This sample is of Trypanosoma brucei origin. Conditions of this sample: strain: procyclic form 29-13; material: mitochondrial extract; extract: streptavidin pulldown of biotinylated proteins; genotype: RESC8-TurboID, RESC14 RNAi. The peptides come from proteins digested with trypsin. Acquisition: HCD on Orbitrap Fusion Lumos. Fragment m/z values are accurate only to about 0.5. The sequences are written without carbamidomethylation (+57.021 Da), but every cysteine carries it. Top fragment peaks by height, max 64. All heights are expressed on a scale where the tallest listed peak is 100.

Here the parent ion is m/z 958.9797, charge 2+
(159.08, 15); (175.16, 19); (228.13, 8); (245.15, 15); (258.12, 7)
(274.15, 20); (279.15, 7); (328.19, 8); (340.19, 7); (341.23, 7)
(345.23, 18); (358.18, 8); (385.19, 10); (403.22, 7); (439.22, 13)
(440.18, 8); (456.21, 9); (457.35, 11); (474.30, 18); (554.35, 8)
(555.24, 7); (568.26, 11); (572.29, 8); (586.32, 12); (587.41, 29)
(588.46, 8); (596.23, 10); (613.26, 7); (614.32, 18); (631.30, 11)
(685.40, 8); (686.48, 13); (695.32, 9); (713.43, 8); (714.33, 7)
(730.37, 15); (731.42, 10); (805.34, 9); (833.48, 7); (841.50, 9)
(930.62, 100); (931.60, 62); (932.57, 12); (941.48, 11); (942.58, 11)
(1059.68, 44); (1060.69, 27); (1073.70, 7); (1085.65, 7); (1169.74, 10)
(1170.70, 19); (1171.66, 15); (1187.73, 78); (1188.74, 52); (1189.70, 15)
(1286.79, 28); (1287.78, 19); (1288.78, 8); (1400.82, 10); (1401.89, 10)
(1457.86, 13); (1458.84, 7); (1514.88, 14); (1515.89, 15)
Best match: SADEGGNVQEPFVLEAVR, 99%
Backbone bonds with an ion: 14 of 17
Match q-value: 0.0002
Protein's organism: Trypanosoma brucei
Peak labels:
175.16	y1 +R
345.23	y3 +AV
474.30	y4 +E
587.41	y5 +L
686.48	y6 +V
833.48	y7 +F
930.62	y8 +P
1059.68	y9 +E
1187.73	y10 +Q
1286.79	y11 +V
1400.82	y12 +N
1457.86	y13 +G
1514.88	y14 +G
159.08	b2 +SA
403.22	b4 +DE
631.30	b7 +GGN
730.37	b8 +V
328.19	y3-NH3
1169.74	y10-H2O
1170.70	y10-NH3
385.19	b4-H2O
613.26	b7-H2O
614.32	b7-NH3
713.43	b8-NH3
274.15	b3 or y2
588.46	y5 isotope
931.60	y8 isotope
1060.69	y9 isotope
1171.66	y10-NH3 isotope
1188.74	y10 isotope
1287.78	y11 isotope
1401.89	y12 isotope
1458.84	y13 isotope
1515.89	y14 isotope